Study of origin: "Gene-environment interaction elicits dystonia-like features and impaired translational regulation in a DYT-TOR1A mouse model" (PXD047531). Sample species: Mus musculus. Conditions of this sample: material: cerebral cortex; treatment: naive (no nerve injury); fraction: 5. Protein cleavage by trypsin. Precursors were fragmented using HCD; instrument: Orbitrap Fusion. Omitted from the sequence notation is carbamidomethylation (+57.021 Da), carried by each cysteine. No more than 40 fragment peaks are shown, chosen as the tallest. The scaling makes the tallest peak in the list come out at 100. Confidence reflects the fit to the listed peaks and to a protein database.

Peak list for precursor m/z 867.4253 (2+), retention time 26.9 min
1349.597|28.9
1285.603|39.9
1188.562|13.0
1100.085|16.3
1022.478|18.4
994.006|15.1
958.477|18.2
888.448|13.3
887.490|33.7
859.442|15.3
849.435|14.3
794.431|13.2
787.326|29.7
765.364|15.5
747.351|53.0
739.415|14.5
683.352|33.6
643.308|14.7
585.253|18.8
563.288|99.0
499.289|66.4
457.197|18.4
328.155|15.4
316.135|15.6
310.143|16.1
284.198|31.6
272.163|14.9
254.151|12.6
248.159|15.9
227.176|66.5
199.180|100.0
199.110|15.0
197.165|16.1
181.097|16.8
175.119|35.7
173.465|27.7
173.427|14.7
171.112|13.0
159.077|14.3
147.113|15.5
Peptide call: LLGTPTEEQW(ox)PAM(ox)TK (85%); or another sequence or form (15%)
Modified residues: oxidation on W10 and oxidation on M13
Formula: C76H120N18O26S
Precursor mass error: +1.1 ppm
From protein: Cyclin-dependent kinase 5 (Cdk5, P49615)
Location: 218-232
Precursor neutral mass: 1732.836 Da
Interpreted peaks:
1349.597|28.9 [y11]
1285.603|39.9 [y11-64]
1188.562|13.0 [y10-64]
1100.085|16.3 [none]
1022.478|18.4 [none]
994.006|15.1 [none]
958.477|18.2 [none]
888.448|13.3 [none]
887.490|33.7 [none]
859.442|15.3 [none]
849.435|14.3 [none]
794.431|13.2 [none]
787.326|29.7 [internal PTEEQW(ox)]
765.364|15.5 [y6]
747.351|53.0 [y6-18]
739.415|14.5 [none]
683.352|33.6 [none]
643.308|14.7 [none]
585.253|18.8 [internal PTEEQ]
563.288|99.0 [y5]
499.289|66.4 [y5-64]
457.197|18.4 [internal PTEE]
328.155|15.4 [none]
316.135|15.6 [internal PAM(ox)]
310.143|16.1 [none]
284.198|31.6 [b3]
272.163|14.9 [internal LGT]
254.151|12.6 [internal LGT-18]
248.159|15.9 [y2]
227.176|66.5 [b2]
199.180|100.0 [a2]
199.110|15.0 [none]
197.165|16.1 [none]
181.097|16.8 [none]
175.119|35.7 [none]
173.465|27.7 [none]
173.427|14.7 [none]
171.112|13.0 [internal LG]
159.077|14.3 [internal GT]
147.113|15.5 [y1]